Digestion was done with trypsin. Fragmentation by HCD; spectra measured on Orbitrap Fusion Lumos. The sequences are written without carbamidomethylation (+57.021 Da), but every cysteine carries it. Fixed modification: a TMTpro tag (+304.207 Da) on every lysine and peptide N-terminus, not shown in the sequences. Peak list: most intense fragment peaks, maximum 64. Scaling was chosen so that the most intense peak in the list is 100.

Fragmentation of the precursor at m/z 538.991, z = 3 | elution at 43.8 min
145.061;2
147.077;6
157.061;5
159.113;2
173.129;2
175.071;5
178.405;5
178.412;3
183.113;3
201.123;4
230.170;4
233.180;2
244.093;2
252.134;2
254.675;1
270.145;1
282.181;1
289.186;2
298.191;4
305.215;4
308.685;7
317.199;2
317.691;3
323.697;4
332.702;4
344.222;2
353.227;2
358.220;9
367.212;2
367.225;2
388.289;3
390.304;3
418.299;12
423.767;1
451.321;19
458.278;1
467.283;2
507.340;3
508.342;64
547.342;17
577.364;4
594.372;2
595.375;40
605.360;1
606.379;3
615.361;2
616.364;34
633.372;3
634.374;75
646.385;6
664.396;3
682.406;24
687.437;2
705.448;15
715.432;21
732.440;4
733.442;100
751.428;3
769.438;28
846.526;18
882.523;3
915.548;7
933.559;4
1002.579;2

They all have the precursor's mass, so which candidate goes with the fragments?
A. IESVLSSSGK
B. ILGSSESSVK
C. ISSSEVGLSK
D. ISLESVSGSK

Choose A, IESVLSSSGK.

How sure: secure
Labelled peaks: {"SG internal": 145.061, "SS-CO internal": 147.077, "SS-H2O internal": 157.061, "LS-CO internal": 173.129, "SS internal": 175.071, "LS-H2O internal": 183.113, "LS internal": 201.123, "y2++": 254.675, "y3-H2O++": 289.186, "y3++": 298.191, "cleaved tag": 305.215, "y4-H2O++": 332.702, "a1": 390.304, "b1": 418.299, "y1": 451.321, "y2": 508.342, "b2": 547.342, "y3-H2O": 577.364, "y3": 595.375, "a3": 606.379, "b3-H2O": 616.364, "b3": 634.374, "y4-H2O": 664.396, "y4": 682.406, "a4": 705.448, "b4-H2O": 715.432, "b4": 733.442, "y5-H2O": 751.428, "y5": 769.438, "b5": 846.526, "y6": 882.523, "b6-H2O": 915.548, "b6": 933.559, "b7-H2O": 1002.579}